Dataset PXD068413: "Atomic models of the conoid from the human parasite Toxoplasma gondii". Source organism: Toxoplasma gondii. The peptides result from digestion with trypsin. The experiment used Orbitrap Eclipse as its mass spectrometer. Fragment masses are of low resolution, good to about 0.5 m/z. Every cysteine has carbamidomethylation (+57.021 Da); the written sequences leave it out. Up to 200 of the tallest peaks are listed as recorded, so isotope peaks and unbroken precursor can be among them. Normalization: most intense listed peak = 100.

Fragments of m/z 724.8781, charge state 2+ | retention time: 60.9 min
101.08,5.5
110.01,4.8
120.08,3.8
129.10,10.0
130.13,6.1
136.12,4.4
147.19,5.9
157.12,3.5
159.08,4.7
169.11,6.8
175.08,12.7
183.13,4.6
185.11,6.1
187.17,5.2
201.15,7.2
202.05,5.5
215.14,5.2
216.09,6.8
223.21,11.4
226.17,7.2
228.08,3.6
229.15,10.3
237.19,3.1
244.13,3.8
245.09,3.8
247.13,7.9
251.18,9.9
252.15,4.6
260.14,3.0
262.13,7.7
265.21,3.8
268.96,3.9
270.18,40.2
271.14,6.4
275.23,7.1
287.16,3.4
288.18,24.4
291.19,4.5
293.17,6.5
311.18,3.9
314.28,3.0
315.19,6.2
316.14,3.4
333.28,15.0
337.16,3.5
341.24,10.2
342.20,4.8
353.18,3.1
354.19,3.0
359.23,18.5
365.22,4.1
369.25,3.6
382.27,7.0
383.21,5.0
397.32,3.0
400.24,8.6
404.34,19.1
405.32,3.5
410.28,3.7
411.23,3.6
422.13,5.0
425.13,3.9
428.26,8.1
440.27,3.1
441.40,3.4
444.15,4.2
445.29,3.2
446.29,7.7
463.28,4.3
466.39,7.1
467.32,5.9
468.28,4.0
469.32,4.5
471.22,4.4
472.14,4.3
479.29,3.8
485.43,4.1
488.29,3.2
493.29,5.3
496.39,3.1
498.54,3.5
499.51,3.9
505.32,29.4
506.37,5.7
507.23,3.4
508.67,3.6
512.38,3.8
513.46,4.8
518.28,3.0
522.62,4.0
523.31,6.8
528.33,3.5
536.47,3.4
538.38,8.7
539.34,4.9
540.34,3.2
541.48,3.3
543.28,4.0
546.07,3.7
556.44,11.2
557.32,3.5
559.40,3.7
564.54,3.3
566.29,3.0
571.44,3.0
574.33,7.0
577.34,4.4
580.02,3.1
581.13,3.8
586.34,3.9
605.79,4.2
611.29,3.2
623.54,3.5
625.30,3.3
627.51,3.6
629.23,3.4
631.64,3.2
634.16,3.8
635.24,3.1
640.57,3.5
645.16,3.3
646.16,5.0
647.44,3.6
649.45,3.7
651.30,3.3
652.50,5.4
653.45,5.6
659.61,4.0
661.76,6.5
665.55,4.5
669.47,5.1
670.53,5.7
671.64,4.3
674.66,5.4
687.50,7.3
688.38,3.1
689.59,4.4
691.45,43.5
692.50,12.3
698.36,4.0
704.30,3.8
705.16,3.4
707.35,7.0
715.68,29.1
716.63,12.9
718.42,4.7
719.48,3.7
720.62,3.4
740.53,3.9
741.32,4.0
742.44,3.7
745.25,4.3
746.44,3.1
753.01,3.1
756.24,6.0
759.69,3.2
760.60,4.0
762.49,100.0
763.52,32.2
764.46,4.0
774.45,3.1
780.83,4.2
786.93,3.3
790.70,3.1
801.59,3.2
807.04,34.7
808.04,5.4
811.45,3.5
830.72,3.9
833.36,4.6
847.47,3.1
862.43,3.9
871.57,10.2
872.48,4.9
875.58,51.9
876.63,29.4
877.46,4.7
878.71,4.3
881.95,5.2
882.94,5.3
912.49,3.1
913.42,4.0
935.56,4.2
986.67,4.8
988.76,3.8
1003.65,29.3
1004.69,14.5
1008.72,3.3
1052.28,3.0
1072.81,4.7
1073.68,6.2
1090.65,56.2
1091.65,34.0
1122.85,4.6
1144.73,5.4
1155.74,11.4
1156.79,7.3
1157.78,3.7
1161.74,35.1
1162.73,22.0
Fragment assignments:
* 147.19 = a2
* 175.08 = b2 or y1
* 270.18 = b3-H2O
* 288.18 = b3
* 333.28 = y3
* 341.24 = b4-H2O
* 359.23 = b4
* 404.34 = y4
* 405.32 = y4 isotope
* 428.26 = b5-H2O
* 446.29 = b5
* 505.32 = y5
* 506.37 = y5 isotope
* 556.44 = b6-H2O
* 574.33 = b6
* 669.47 = b7-H2O
* 687.50 = b7
* 688.38 = b7 isotope
* 691.45 = y6
* 692.50 = y6 isotope
* 762.49 = y7
* 763.52 = y7 isotope
* 875.58 = y8
* 876.63 = y8 isotope
* 1003.65 = y9
* 1004.69 = y9 isotope
* 1090.65 = y10
* 1091.65 = y10 isotope
* 1161.74 = y11
* 1162.73 = y11 isotope
Leading candidate: SSIASQIAWTAASR (confidence 99%)
Elemental formula: C62H101N19O21; Theoretical neutral mass: 1447.7419 Da; Intensity explained: 45%; Bond coverage: 9 of 13; From protein: Cytosolic Fe-S cluster assembly factor NUBP1 homolog (TGME49_280730, A0A125YQ56); Protein positions: 177-190; Stretches of unproven order: S1-I3, A12-R14